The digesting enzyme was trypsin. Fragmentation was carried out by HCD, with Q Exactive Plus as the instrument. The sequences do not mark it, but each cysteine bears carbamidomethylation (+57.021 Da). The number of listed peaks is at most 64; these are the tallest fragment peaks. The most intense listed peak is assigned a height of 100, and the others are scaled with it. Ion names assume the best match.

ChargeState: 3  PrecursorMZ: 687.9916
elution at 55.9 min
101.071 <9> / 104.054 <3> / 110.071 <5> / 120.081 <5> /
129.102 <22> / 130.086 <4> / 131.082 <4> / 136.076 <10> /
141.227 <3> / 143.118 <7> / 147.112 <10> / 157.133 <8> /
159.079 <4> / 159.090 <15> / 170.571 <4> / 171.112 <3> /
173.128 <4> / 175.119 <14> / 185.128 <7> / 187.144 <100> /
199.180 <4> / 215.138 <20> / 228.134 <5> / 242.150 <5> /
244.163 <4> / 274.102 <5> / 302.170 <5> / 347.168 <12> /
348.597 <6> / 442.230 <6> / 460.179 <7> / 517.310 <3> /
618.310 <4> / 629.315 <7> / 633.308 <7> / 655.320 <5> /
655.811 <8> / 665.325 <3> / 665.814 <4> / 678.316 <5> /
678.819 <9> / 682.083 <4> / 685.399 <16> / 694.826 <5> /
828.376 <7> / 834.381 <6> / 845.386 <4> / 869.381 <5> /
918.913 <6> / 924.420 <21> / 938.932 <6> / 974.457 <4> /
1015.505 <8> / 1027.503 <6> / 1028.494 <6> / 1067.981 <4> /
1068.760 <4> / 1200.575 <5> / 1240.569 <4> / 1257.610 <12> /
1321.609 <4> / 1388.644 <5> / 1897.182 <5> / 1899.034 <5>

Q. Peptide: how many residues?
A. It contains 20 residues.

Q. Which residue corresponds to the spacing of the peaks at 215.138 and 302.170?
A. Observed 87.032, residue mass 87.032, matched to serine (S).

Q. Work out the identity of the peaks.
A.
104.054 immonium M
129.102 y1-H2O
130.086 y1-NH3
147.112 y1
159.090 immonium W
187.144 a2
215.138 b2
274.102 int(SAD)
302.170 b3
460.179 int(SADW)
517.310 y5
629.315 y13²⁺
685.399 y7
694.826 y14²⁺
845.386 y16²⁺
924.420 y18²⁺
1015.505 y10
1200.575 y12
1240.569 y13-NH3
1257.610 y13
1388.644 y14

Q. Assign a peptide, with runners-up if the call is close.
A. TISADWMGNASNEPAAGNKK
Certainty: 99%
Lower-ranked matches: nothing close

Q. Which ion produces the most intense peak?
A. The annotation at m/z 187.144 is a2, which stands for the first 2 residues (TI), charge 1+, minus CO.

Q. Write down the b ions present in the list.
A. b2 and b3.

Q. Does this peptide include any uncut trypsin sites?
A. 1, C-terminal to K19.